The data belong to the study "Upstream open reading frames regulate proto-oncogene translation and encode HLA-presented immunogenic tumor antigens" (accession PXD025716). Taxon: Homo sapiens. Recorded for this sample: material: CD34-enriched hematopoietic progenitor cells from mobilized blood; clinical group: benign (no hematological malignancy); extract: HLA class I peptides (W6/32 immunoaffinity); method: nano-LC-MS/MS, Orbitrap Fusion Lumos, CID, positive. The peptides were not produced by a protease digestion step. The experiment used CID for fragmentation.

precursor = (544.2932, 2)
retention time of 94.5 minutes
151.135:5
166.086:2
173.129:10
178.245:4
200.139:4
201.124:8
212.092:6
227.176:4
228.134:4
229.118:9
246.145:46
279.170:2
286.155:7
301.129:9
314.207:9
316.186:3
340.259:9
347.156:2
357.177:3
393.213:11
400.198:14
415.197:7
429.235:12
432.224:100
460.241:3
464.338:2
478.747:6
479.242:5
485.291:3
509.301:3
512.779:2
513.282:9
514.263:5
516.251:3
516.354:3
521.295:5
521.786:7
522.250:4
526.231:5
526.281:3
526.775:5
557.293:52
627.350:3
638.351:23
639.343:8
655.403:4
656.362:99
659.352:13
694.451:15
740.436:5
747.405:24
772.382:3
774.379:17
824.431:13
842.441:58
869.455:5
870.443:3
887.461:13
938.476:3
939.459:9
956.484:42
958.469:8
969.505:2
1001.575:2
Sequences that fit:
1) SILDQVWNI (99%)
Calculated monoisotopic mass: 1086.5710 Da; Error: +0.8 ppm; Intensity explained: 77%; Source protein: Cell growth-regulating nucleolar protein (LYAR, Q9NX58); Neutral mass: 1086.572 Da; Residues whose order the peaks leave open: S1-I2
Peak annotations: 432.224 y3 | 656.362 b6 | 842.441 b7 | 557.293 b5 | 246.145 y2 | 956.484 b8 | 638.351 b6-H2O | 774.379 y6 | 400.198 int VWN | 887.461 y7 | 659.352 y5 | 824.431 b7-H2O | 429.235 b4 | 173.129 a2 | 314.207 b3 | 229.118 y2-NH3 | 513.282 y4-H2O | 301.129 int WN | 939.459 b8-NH3 | 201.124 b2 | 286.155 int VW | 415.197 y3-NH3 | 514.263 y4-NH3 | 869.455 y7-H2O | 227.176 int IL | 228.134 y2-H2O | 357.177 int LDQ | 870.443 y7-NH3 | 938.476 b8-H2O